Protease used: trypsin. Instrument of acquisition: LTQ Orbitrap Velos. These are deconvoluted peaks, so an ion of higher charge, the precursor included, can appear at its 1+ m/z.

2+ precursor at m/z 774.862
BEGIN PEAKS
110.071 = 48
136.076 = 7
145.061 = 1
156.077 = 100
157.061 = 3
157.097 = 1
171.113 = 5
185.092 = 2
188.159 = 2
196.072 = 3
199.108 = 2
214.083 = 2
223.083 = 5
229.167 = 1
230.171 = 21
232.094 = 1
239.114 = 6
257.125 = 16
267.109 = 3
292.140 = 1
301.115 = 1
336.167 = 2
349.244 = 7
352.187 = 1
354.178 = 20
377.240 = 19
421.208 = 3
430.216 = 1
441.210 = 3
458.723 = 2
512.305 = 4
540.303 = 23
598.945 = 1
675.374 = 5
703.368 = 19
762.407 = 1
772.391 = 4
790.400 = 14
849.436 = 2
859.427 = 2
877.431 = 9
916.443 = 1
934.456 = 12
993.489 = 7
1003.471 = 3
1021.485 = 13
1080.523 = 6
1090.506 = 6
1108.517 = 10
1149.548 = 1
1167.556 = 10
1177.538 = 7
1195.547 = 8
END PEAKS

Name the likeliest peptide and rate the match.
#1 [+229.1629]-FYYSSGSSSPTH: 99%

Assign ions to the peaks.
[(156.077, "y1"), (257.125, "y2"), (354.178, "y3"), (441.210, "y4"), (377.240, "b1"), (540.303, "b2"), (703.368, "b3"), (790.400, "b4"), (877.431, "b5"), (934.456, "b6"), (1021.485, "b7"), (1108.517, "b8"), (1195.547, "b9"), (239.114, "y2-H2O"), (336.167, "y3-H2O"), (772.391, "b4-H2O"), (859.427, "b5-H2O"), (916.443, "b6-H2O"), (1003.471, "b7-H2O"), (1090.506, "b8-H2O"), (1177.538, "b9-H2O"), (349.244, "a1"), (512.305, "a2"), (675.374, "a3"), (762.407, "a4"), (849.436, "a5"), (993.489, "a7"), (1080.523, "a8"), (1167.556, "a9"), (145.061, "SG internal"), (157.097, "SP-CO internal"), (171.113, "PT-CO internal"), (185.092, "SP internal"), (199.108, "PT internal"), (214.083, "SSG-H2O internal"), (232.094, "SSG internal"), (110.071, "imm. H"), (136.076, "imm. Y"), (230.171, "intact tag")]

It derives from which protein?
Claudin-11 (Cldn11, Q60771), residues 190 to 201.

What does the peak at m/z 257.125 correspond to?
m/z 257.125 is due to y2, that is, the last 2 residues (TH), charge 1+.